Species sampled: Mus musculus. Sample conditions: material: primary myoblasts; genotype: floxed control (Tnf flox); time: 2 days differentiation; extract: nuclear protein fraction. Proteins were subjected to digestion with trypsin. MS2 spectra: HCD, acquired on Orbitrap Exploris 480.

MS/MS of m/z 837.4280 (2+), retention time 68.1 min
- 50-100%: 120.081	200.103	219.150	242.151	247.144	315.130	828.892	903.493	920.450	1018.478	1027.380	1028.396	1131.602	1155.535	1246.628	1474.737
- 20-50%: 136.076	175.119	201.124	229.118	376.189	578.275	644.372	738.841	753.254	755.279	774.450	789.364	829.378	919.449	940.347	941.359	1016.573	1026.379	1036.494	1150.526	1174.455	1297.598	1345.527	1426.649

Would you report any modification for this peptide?
Nope.

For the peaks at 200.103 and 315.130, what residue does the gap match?
Gap 115.027: aspartate (D), residue mass 115.027.

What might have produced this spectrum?
- AQDLDDLENTVATLR (0.90)

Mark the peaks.
175.119 → y_1
200.103 → b_2
315.130 → b_3
774.450 → y_7
903.493 → y_8
1016.573 → y_9
1131.602 → y_10
1246.628 → y_11
1474.737 → y_13

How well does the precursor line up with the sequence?
The calculated m/z comes out at 837.4207, for an error of +8.7 ppm.

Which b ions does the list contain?
b2 and b3.